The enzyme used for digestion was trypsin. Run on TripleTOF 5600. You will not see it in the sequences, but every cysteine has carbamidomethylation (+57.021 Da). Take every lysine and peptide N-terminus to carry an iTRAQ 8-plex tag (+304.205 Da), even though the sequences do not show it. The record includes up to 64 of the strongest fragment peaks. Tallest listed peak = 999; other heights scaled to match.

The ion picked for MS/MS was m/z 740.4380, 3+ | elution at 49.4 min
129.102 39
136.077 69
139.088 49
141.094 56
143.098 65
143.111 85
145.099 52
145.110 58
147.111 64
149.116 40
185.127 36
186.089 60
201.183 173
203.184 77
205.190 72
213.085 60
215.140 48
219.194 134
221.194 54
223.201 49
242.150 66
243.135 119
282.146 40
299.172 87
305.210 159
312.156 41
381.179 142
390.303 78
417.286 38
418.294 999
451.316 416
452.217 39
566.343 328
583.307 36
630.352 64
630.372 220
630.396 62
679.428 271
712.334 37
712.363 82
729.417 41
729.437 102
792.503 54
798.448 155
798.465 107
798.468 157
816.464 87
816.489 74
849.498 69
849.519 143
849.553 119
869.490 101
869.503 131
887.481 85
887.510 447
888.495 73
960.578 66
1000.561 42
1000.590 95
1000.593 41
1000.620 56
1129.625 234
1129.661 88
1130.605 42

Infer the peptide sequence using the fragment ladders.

The uncharged mass of the precursor at m/z 740.4380 (3+) is 2218.292 Da.

y series (read from the C-terminus; start 19.018, water plus a proton):
y1 451.316: +432.298 = K(+304.21)
y2 566.343: +115.027 = D
y3 679.428: +113.085 = L/I
y4 792.503: +113.075 = L/I
y5 849.519: +57.016 = G
End of the y ladder to MH+: 1369.78 = a gap (residues unknown)

b ladder, starting at 1.007 for a proton, read from the N-terminus:
b1 418.294: +417.287 = L/I with the terminal +304.21
b3 630.372: +212.078 = a gap that could be D + P
b4 729.437: +99.065 = V
b6 887.510: +158.073 = a gap that could be A + S, or G + T
b7 1000.593: +113.083 = L/I
b8 1129.625: +129.032 = E

From b 1129.625, y 849.519 and the neutral mass: 241.16 = a gap (residues unknown)

That gives L[gap 212.078]V[gap 158.073]LE[gap 241.16]GLLDK; these steps do not settle the rest. L stands for leucine or isoleucine, which have the same mass.

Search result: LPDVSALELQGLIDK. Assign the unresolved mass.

- PD: calculated 212.080, observed 212.078
- SA: calculated 158.069, observed 158.073
- LQ: calculated 241.143, observed 241.16
Total: 2218.303 Da calculated, 2218.292 Da from the precursor.

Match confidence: very high
Fragment assignments: 418.294: b(1), 887.510: b(6), 451.316: y(1), 566.343: y(2), 679.428: y(3), 1129.625: b(8), 630.372: b(3), 305.210: tag ion, 849.519: y(5), 869.503: b(6)-H2O, 243.135: internal LE, 798.465: b(5)-H2O, 729.437: b(4), 299.172: internal LQG, 390.303: a(1), 816.489: b(5), 242.150: internal LQ, 960.578: y(6)-NH3, 213.085: internal PD, 792.503: y(4), 312.156: internal PDV, 1000.593: b(7), 583.307: internal PDVSAL, 185.127: internal AL